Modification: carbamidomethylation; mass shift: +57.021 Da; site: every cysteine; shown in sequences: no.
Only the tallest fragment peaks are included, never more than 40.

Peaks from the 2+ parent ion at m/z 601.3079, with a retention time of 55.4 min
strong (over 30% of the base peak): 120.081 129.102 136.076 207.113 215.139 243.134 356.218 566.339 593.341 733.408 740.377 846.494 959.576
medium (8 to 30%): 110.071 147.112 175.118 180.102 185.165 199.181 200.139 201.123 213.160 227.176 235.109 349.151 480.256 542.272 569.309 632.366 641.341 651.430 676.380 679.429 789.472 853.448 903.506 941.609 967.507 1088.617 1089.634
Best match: SFNLM[+15.9949]LSAFR, 99%
Modified residues: oxidation on M5 | Chemical formula: C54H84N14O15S | Monoisotopic mass: 1200.5961 Da | Mass error: +4.3 ppm | Explained intensity: 30% | Cleavages seen: 6 of 9 | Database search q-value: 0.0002
Marked peaks: 175.12 y1, 480.26 y4, 593.34 y5, 740.38 y6, 853.45 y7, 967.51 y8, 235.11 b2, 349.15 b3, 676.38 y6-CH4SO, 903.51 y8-CH4SO, 207.11 a2, 569.31 p-CH4SO++, 120.08 imm(F)
Likely also present: LELLTEVSGLK/2 at m/z 601.36, with 147.11 y1, 243.13 b2, 356.22 b3, 632.37 y6, 733.41 y7, 846.49 y8, 959.58 y9, 1088.62 y10

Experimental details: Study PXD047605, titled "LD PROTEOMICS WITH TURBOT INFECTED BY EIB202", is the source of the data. Sample origin: Scophthalmus maximus. Sample details: material: liver lipid droplets; time: 48 hours post-injection; treatment: PBS injection (control). Cleavage enzyme: trypsin. The instrument was Q Exactive HF, and the fragmentation method was HCD.